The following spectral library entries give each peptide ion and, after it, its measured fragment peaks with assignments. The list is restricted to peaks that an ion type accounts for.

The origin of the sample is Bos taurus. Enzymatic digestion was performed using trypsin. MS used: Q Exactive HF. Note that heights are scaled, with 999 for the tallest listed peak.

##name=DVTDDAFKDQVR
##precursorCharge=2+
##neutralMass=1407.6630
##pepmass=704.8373
m_z=120.081 intensity=168 annotation=imm. F | m_z=175.119 intensity=367 annotation=y1 | m_z=187.107 intensity=999 annotation=a2 |
m_z=215.103 intensity=427 annotation=b2 | m_z=332.110 intensity=174 annotation=int TDD | m_z=402.244 intensity=257 annotation=y3 |
m_z=489.750 intensity=237 annotation=y8²⁺ | m_z=517.273 intensity=384 annotation=y4 | m_z=597.791 intensity=815 annotation=y10²⁺ |
m_z=645.363 intensity=381 annotation=y5 | m_z=695.824 intensity=180 annotation=parent-H2O²⁺ | m_z=696.312 intensity=150 annotation=parent-NH3²⁺ |
m_z=792.430 intensity=349 annotation=y6 | m_z=863.468 intensity=228 annotation=y7 | m_z=978.496 intensity=179 annotation=y8 |
m_z=1093.526 intensity=252 annotation=y9 | m_z=1194.585 intensity=423 annotation=y10
Confidence: confident, 99%

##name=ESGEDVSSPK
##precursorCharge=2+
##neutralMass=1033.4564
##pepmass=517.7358
m_z=72.081 intensity=596 annotation=imm. V | m_z=84.045 intensity=185 annotation=imm. E-H2O | m_z=84.081 intensity=264 annotation=imm. K-NH3 |
m_z=88.040 intensity=186 annotation=imm. D | m_z=102.055 intensity=667 annotation=a1 | m_z=129.102 intensity=565 annotation=y1-H2O |
m_z=130.087 intensity=354 annotation=y1-NH3 | m_z=147.113 intensity=999 annotation=y1 | m_z=187.071 intensity=798 annotation=int GE |
m_z=189.087 intensity=186 annotation=a2 | m_z=199.071 intensity=364 annotation=b2-H2O | m_z=217.081 intensity=147 annotation=b2 |
m_z=244.165 intensity=843 annotation=y2 | m_z=284.087 intensity=212 annotation=int GED-H2O | m_z=302.097 intensity=335 annotation=int GED |
m_z=331.197 intensity=428 annotation=y3 | m_z=418.229 intensity=726 annotation=y4 | m_z=499.288 intensity=274 annotation=y5-H2O |
m_z=632.324 intensity=911 annotation=y6 | m_z=818.390 intensity=350 annotation=y8
Confidence: confident, 99%

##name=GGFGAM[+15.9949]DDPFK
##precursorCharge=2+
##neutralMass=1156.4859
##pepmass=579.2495
m_z=84.081 intensity=141 annotation=imm. K-NH3 | m_z=120.081 intensity=999 annotation=imm. F | m_z=129.102 intensity=159 annotation=y1-H2O |
m_z=130.086 intensity=53 annotation=y1-NH3 | m_z=147.113 intensity=195 annotation=y1 | m_z=177.102 intensity=85 annotation=int GF-CO |
m_z=205.096 intensity=64 annotation=int GF | m_z=262.117 intensity=56 annotation=b3 | m_z=391.234 intensity=318 annotation=y3 |
m_z=506.256 intensity=44 annotation=y4 | m_z=621.286 intensity=54 annotation=y5 | m_z=768.316 intensity=103 annotation=y6 |
m_z=832.378 intensity=135 annotation=y8-CH4SO | m_z=839.351 intensity=56 annotation=y7 | m_z=896.384 intensity=174 annotation=y8
Confidence: confident, 98%

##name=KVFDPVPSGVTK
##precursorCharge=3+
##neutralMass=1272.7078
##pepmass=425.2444
m_z=120.081 intensity=650 annotation=imm. F | m_z=129.102 intensity=999 annotation=y1-H2O | m_z=130.086 intensity=296 annotation=y1-NH3 |
m_z=147.113 intensity=586 annotation=y1 | m_z=248.162 intensity=145 annotation=y2 | m_z=294.181 intensity=244 annotation=int PVP |
m_z=294.671 intensity=340 annotation=y6²⁺ | m_z=341.182 intensity=204 annotation=int VPSG | m_z=375.241 intensity=130 annotation=b3 |
m_z=490.265 intensity=539 annotation=b4 | m_z=491.280 intensity=243 annotation=y5 | m_z=587.321 intensity=208 annotation=b5 |
m_z=588.329 intensity=801 annotation=y6
Confidence: confident, 99%

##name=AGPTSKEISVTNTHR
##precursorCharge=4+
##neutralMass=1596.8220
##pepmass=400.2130
m_z=127.086 intensity=475 annotation=int GP-CO | m_z=129.066 intensity=300 annotation=b2 | m_z=155.081 intensity=411 annotation=int GP |
m_z=159.113 intensity=271 annotation=int SV-CO | m_z=175.119 intensity=400 annotation=y1 | m_z=187.108 intensity=93 annotation=int SV |
m_z=207.116 intensity=84 annotation=y3²⁺ | m_z=216.134 intensity=106 annotation=int SK | m_z=305.657 intensity=96 annotation=y5-H2O²⁺ |
m_z=306.149 intensity=132 annotation=y5-NH3²⁺ | m_z=312.178 intensity=119 annotation=y2 | m_z=314.664 intensity=260 annotation=y5²⁺ |
m_z=364.195 intensity=182 annotation=y6²⁺ | m_z=368.198 intensity=475 annotation=y13⁴⁺ | m_z=368.449 intensity=306 annotation=y13⁴⁺ 13C |
m_z=407.714 intensity=181 annotation=y7²⁺ | m_z=413.227 intensity=247 annotation=y3 | m_z=458.249 intensity=141 annotation=y12³⁺ |
m_z=527.267 intensity=437 annotation=y4 | m_z=610.302 intensity=79 annotation=y5-H2O | m_z=611.292 intensity=144 annotation=y5-NH3 |
m_z=628.313 intensity=999 annotation=y5 | m_z=814.411 intensity=140 annotation=y7
Confidence: confident, 99%

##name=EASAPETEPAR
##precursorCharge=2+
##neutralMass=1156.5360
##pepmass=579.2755
m_z=159.076 intensity=115 annotation=int AS | m_z=173.093 intensity=161 annotation=a2 | m_z=175.119 intensity=172 annotation=y1 |
m_z=183.076 intensity=100 annotation=b2-H2O | m_z=201.087 intensity=136 annotation=b2 | m_z=270.108 intensity=256 annotation=b3-H2O |
m_z=288.118 intensity=133 annotation=b3 | m_z=391.192 intensity=89 annotation=y7-H2O²⁺ | m_z=400.200 intensity=741 annotation=y7²⁺ |
m_z=573.300 intensity=178 annotation=y5 | m_z=799.394 intensity=999 annotation=y7
Confidence: confident, 99%